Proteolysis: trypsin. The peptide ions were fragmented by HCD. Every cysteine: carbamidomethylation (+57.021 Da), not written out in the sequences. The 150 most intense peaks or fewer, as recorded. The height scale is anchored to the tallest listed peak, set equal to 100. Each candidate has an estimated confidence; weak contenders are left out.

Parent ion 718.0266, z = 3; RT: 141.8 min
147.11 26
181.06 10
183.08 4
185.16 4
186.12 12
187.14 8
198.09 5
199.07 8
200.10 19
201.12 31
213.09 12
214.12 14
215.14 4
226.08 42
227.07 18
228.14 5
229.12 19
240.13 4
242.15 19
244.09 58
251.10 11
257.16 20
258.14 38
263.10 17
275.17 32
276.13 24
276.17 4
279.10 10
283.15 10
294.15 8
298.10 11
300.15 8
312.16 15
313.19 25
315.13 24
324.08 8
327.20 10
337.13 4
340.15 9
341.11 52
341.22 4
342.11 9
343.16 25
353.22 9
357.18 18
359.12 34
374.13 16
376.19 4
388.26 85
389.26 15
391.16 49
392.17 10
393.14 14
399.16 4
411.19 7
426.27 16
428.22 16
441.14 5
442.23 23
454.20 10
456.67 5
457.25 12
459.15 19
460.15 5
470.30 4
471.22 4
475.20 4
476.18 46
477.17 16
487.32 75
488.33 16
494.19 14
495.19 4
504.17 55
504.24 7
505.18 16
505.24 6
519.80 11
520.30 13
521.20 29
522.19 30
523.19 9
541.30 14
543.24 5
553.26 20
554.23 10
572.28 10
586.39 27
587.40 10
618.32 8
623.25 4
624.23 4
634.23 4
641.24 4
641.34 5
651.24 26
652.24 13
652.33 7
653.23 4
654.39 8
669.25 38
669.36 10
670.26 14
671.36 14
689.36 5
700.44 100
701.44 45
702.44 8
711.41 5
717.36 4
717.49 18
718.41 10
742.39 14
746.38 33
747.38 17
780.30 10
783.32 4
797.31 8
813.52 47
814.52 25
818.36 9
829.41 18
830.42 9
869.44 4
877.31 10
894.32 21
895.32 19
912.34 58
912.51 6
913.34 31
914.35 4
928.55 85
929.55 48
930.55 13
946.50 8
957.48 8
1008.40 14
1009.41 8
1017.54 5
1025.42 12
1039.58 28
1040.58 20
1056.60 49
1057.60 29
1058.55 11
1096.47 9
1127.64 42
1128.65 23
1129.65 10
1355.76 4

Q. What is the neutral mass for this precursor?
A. 2151.058 Da, obtained as 3 × (m/z − 1.00728).

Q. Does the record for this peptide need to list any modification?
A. None to report.

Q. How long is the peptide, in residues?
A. 18 residues.

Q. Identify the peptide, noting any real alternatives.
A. ENDYFQDLAQDINVVLQK - 99%

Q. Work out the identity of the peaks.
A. 147.11 y1, 186.12 internal-NV-CO, 200.10 internal-AQ, 201.12 internal-DL-CO, 214.12 internal-NV, 226.08 b2-H2O, 227.07 b2-NH3, 228.14 internal-IN, 229.12 internal-DL, 242.15 internal-LQ, 244.09 b2, 251.10 internal-DY-CO, 257.16 y2-H2O, 258.14 y2-NH3, 275.17 y2, 276.13 internal-FQ, 276.17 y2 M+1, 279.10 internal-DY, 300.15 internal-DLA, 313.19 internal-LAQ, 315.13 internal-AQD, 327.20 internal-INV, 341.11 b3-H2O, 341.22 internal-VLQ, 342.11 b3-H2O M+1, 343.16 internal-DIN, 357.18 internal-QDL, 359.12 b3, 388.26 y3, 389.26 y3 M+1, 391.16 internal-FQD, 392.17 internal-FQD M+1, 393.14 internal-NDY, 426.27 internal-INVV, 428.22 internal-QDLA, 442.23 internal-DINV, 470.30 y4-NH3, 471.22 internal-QDIN, 487.32 y4, 488.33 y4 M+1, 494.19 a4, 495.19 a4 M+1, 504.17 b4-H2O, 504.24 internal-FQDL, 505.18 b4-H2O M+1, 519.80 y9-H2O++, 520.30 y9-H2O++ M+1, 522.19 b4, 523.19 b4 M+1, 586.39 y5, 587.40 y5 M+1, 651.24 b5-H2O, 669.25 b5, 670.26 b5 M+1, 700.44 y6, 701.44 y6 M+1, 702.44 y6 M+2, 797.31 b6, 813.52 y7, 814.52 y7 M+1, 894.32 b7-H2O, 895.32 b7-H2O M+1, 912.34 b7, 913.34 b7 M+1, 928.55 y8, 929.55 y8 M+1, 930.55 y8 M+2, 1008.40 b8-NH3, 1009.41 b8-NH3 M+1, 1025.42 b8, 1039.58 y9-NH3, 1056.60 y9, 1057.60 y9 M+1, 1096.47 b9, 1127.64 y10, 1128.65 y10 M+1, 1129.65 y10 M+2, 1355.76 y12

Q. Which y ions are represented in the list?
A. y1, y2, y3, y4, y5, y6, y7, y8, y9, y10 and y12.